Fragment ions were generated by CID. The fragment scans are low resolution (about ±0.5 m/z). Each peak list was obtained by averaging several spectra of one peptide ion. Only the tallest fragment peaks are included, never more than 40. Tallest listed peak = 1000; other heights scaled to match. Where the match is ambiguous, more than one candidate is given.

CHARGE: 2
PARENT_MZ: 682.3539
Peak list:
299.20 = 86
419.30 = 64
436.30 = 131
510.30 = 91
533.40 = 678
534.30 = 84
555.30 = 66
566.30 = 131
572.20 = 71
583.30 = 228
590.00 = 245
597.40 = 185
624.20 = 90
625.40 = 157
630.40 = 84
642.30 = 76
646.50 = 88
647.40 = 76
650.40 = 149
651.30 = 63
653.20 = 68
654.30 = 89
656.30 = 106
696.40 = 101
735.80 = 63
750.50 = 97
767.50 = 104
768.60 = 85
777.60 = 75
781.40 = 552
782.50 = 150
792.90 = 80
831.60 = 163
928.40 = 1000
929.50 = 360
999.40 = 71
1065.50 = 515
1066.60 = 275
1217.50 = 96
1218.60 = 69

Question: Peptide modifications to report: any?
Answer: No modifications to list.

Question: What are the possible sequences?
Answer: NALHFIASYAEK
Chance of being right: 99%

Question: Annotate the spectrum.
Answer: {"510.30": "y4+", "597.40": "y5+", "781.40": "y7+", "928.40": "y8+", "1065.50": "y9+", "533.40": "y9++", "590.00": "y10++", "625.40": "y11++", "299.20": "b3+", "436.30": "b4+", "583.30": "b5+", "696.40": "b6+", "767.50": "b7+", "1217.50": "b11+", "650.40": "y6-H2O+", "419.30": "b4-NH3+", "566.30": "b5-NH3+", "750.50": "b7-NH3+", "999.40": "b9-H2O+", "555.30": "a5+", "782.50": "y7+ isotope", "929.50": "y8+ isotope", "1066.60": "y9+ isotope", "1218.60": "b11+ isotope"}

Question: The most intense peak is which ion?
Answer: That's y8+ at m/z 928.40, in other words the last 8 residues (FIASYAEK), charge 1+.

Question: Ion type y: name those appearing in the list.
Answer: y4, y5, y7, y8, y9, y10 and y11.

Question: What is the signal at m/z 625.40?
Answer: m/z 625.40 is y11++: the last 11 residues (ALHFIASYAEK), charge 2+.

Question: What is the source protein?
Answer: Protein arginine N-methyltransferase 2 (rmt2, Q10170), residues 53 to 64.